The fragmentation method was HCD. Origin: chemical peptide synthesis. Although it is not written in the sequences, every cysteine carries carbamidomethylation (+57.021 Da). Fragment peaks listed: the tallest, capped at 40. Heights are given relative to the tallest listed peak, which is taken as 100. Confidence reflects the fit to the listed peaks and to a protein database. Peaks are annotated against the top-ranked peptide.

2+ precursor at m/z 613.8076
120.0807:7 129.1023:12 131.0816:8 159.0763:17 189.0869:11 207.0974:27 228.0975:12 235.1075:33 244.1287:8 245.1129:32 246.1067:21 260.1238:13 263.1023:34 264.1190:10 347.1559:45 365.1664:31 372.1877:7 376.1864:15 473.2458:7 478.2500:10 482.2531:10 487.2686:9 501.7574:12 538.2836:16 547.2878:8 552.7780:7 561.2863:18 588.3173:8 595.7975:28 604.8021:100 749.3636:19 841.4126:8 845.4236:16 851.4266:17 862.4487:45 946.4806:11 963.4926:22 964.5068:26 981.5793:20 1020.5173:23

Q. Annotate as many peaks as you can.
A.
y2 +TS	207.10
y3 +G	264.12
y4 +T	365.17
y5 +I	478.25
y8 +KNM	851.43
y9 +I	964.51
b2 +DF	263.10
b3 +I	376.19
b6 +KNM	749.36
b7 +I	862.45
b8 +T	963.49
b8(2+)	482.25
b9 +G	1020.52
b10(2+) +T	561.29
y2-18	189.09
y3-18	246.11
y4-18	347.16
y10-18(2+)	547.29
b7-17	845.42
b8-18(2+)	473.25
b9-18(2+)	501.76
b10-17(2+)	552.78
a2	235.11
prec-18(2+)	604.80
TG-28 internal	131.08
TG internal	159.08
TGT internal	260.12
IKNM internal	487.27
immonium F	120.08

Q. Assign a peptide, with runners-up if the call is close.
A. DFIKNMITGTS
Certainty: 99%
Alternative assignments: none

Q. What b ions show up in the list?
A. b2, b3, b6, b7, b8, b9 and b10.

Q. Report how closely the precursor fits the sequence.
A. A theoretical m/z of 613.8079 puts the error at -0.5 ppm.

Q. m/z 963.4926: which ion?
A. The signal at m/z 963.4926 is annotated b8: the first 8 residues (DFIKNMIT), charge 1+.